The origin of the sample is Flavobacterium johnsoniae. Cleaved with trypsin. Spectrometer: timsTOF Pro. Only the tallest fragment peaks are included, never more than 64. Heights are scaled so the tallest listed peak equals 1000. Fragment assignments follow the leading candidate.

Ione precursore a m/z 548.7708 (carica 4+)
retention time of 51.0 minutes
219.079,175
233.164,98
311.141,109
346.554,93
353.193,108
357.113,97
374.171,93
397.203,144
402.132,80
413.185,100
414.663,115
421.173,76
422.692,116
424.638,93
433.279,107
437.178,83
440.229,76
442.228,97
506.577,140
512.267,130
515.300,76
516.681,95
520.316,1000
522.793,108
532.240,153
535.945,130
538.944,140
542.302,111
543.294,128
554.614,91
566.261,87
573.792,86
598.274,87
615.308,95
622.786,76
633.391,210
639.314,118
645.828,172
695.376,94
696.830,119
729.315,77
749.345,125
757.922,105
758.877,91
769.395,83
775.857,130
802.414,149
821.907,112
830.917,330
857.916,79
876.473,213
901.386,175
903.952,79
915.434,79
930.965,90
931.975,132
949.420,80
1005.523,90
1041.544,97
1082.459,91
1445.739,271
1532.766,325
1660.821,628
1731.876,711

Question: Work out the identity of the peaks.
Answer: y4+ at 433.279, y5+ at 520.316, y6+ at 633.391, y8+ at 876.473, y9+ at 1005.523, y13+ at 1445.739, y14+ at 1532.766, y15++ at 802.414, y16+ at 1660.821, y16++ at 830.917, y17+ at 1731.876, y18++ at 930.965, b2+ at 219.079, b5+ at 532.240, y16-H2O++ at 821.907, y17-NH3++ at 857.916, b8-H2O+ at 729.315, internal-MIE at 374.171

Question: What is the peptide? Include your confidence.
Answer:
1) SMIEAGASGVHFEDQLSSAKK | 99%

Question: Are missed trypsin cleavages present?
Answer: Missed sites: 1, after K20.

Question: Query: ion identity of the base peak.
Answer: m/z 520.316 is due to y5+, that is, the last 5 residues (SSAKK), charge 1+.

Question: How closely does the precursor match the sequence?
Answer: We calculate m/z 548.7718, so the error is -1.7 ppm.